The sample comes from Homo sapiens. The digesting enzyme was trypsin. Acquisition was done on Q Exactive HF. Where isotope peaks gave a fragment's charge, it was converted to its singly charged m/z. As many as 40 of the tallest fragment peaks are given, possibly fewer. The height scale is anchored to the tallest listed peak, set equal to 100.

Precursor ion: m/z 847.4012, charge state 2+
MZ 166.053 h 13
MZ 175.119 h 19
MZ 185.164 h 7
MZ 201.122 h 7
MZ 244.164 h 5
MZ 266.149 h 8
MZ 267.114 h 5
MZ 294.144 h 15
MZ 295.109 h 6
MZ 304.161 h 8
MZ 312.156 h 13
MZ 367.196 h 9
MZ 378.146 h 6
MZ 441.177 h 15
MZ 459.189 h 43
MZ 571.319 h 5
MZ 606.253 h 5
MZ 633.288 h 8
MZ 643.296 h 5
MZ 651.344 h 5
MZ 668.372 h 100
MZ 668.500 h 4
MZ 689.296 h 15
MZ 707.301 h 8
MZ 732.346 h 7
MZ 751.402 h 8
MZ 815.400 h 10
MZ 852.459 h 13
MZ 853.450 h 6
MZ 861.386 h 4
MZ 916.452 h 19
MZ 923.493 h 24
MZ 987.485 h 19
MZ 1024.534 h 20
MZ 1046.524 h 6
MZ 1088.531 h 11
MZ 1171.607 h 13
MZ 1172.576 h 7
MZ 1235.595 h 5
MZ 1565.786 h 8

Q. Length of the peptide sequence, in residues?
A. The peptide has 15 residues.

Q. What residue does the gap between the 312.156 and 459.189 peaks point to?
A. A difference of 147.033 is observed; it matches methionine (M) with oxidation, residue mass 147.035.

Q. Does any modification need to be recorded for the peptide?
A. Yes, specifically cyclisation to pyroglutamate on the N-terminus, oxidation on M4 and oxidation on M9.

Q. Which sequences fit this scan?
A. [-17.0265]-QTVM[+15.9949]FTATM[+15.9949]PPAVER
Chance of being right: 99%

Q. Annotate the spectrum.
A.
mz,ion
175.119,y1
201.122,TV internal
266.149,PPA internal
267.114,M[+15.9949]F-CO internal
294.144,b3-H2O
295.109,M[+15.9949]F internal
304.161,y2
312.156,b3
441.177,b4-H2O
459.189,b4
571.319,y5
606.253,b5
651.344,y6-NH3
668.372,y6
689.296,b6-H2O
707.301,b6
732.346,y13-H2O 2+
751.402,y7-CH4SO
815.400,y7
852.459,y8-CH4SO
861.386,b8-H2O
916.452,y8
923.493,y9-CH4SO
987.485,y9
1024.534,y10-CH4SO
1088.531,y10
1171.607,y11-CH4SO
1235.595,y11

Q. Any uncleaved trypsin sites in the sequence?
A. None present.

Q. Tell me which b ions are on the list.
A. b3, b4, b5 and b6.